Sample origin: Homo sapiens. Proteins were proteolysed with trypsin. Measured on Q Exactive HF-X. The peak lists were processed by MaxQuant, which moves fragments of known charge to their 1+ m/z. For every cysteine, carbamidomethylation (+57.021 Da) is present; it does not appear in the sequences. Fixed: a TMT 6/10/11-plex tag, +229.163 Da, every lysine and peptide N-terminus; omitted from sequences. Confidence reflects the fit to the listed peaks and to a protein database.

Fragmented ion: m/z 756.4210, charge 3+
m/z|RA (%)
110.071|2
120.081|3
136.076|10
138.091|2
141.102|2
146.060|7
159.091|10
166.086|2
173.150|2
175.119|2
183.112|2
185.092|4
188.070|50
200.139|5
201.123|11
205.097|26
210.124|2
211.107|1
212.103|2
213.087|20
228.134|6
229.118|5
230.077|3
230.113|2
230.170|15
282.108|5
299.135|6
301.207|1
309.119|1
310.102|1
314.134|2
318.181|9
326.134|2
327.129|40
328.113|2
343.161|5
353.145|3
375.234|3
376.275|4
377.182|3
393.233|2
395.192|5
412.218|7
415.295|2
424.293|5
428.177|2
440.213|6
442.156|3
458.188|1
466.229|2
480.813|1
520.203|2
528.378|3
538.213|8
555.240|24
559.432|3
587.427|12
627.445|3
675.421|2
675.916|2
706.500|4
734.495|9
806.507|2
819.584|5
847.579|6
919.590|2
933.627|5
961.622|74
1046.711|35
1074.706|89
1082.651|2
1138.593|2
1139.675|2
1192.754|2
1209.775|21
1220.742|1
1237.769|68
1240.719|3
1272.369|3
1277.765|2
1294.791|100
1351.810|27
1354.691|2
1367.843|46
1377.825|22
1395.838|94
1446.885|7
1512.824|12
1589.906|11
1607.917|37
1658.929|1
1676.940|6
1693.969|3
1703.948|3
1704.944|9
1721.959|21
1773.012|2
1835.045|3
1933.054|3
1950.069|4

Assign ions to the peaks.
  205.10 y1 +W
  318.18 y2 +I
  587.43 b1 +K
  734.50 b2 +F
  847.58 b3 +L
  424.29 b3++
  961.62 b4 +N
  1074.71 b5 +L
  1237.77 b6 +Y
  1294.79 b7 +G
  1395.84 b8 +T
  1607.92 b10 +PD
  1721.96 b11 +N
  1835.05 b12 +I
  1950.07 b13 +D
  1220.74 b6-NH3
  1277.77 b7-NH3
  1377.83 b8-H2O
  1589.91 b10-H2O
  1703.95 b11-H2O
  1704.94 b11-NH3
  1933.05 b13-NH3
  559.43 a1
  706.50 a2
  819.58 a3
  933.63 a4
  1046.71 a5
  1209.78 a6
  1367.84 a8
  1693.97 a11
  185.09 int PD-CO
  200.14 int LN-CO
  201.12 int ID-CO
  213.09 int PD
  228.13 int LN
  229.12 int ID
  230.08 int DN
  314.13 int TPD
  327.13 int PDN
  343.16 int DNI
  428.18 int TPDN
  440.21 int PDNI
  458.19 int DNID
  555.24 int PDNID
  120.08 F immonium
  136.08 Y immonium
  159.09 W immonium
  230.17 cleaved tag

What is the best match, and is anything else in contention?
* KFLNLYGTPDNIDIW (0.99)

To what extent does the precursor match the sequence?
Error +0.4 ppm vs. calculated m/z 756.4207.

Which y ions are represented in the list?
y1 and y2.